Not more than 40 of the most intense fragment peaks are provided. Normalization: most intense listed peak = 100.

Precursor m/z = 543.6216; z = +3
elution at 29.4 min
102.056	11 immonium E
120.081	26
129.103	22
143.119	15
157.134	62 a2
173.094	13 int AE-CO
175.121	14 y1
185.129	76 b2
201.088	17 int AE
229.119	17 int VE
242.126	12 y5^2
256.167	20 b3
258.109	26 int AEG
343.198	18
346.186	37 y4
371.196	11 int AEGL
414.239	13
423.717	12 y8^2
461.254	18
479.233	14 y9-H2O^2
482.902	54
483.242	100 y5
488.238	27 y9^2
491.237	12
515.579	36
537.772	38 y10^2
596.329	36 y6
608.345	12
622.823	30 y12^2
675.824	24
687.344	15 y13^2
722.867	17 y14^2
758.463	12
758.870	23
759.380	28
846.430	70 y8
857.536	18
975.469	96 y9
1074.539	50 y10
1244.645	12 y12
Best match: IAAEGLVESYIHGGGR
Confidence: almost certain
Other contenders: nothing close
Chemical formula: C71H113N21O23; Calculated monoisotopic mass: 1627.8318 Da; Share of listed intensity explained: 71%; Bond coverage: 10 of 15; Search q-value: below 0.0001; From protein: Elongation factor Ts (tsf, A0A8S0WQD7); Species: Acididesulfobacillus acetoxydans

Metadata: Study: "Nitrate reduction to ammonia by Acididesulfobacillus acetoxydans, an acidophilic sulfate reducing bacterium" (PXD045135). The sample was prepared from Acididesulfobacillus acetoxydans. Conditions of this sample: strain: DSM 29876; material: cells; medium: anoxic basal medium with glycerol and yeast extract; time: mid-exponential phase; treatment: sulfate as electron acceptor (20 mM sulfate). Digest: trypsin. Fragmentation was carried out by HCD, with Orbitrap Exploris 480 as the instrument.